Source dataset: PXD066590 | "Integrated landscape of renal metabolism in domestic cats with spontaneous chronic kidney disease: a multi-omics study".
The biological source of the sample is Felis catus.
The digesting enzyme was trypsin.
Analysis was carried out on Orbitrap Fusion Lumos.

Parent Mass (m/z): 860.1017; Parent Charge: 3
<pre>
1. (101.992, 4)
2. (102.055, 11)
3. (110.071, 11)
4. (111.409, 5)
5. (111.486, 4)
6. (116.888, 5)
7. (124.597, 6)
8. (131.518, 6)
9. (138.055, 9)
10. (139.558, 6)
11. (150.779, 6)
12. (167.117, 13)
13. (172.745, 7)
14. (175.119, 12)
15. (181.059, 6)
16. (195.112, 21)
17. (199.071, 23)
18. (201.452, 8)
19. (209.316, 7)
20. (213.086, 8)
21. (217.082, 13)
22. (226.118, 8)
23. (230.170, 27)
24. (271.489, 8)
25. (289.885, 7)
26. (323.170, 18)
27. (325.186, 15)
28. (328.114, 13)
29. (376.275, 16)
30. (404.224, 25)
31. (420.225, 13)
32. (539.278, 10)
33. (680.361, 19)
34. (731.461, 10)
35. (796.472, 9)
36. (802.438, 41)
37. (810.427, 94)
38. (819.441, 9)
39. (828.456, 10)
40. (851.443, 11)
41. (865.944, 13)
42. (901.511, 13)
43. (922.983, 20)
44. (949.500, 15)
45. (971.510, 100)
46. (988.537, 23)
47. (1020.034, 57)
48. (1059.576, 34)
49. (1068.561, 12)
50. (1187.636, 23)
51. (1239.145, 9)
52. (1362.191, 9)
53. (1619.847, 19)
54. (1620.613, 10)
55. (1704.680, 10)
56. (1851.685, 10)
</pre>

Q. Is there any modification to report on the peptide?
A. Yes (acetylation on the N-terminus).

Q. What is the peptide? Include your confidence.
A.
#1 [+42.0106]-SSEPPPPPQPPTHQASVGLLDTQR (0.99)

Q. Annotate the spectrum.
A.
- 102.055: a(1)
- 110.071: H immonium
- 167.117: int. PP-CO
- 175.119: y(1)
- 195.112: int. PP
- 199.071: b(2)-H2O
- 217.082: b(2)
- 226.118: int. PQ
- 323.170: int. PPQ
- 328.114: b(3)-H2O
- 404.224: y(3)
- 420.225: int. PPPQ
- 802.438: y(7)
- 810.427: y(15)(2+)
- 865.944: y(16)-NH3(2+)
- 901.511: y(8)
- 922.983: y(17)(2+)
- 971.510: y(18)(2+)
- 988.537: y(9)
- 1020.034: y(19)(2+)
- 1059.576: y(10)
- 1068.561: y(20)(2+)
- 1187.636: y(11)
- 1619.847: y(15)

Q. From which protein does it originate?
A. CSD domain-containing protein (CARHSP1, A0ABI7WNV9), residues 2 to 25.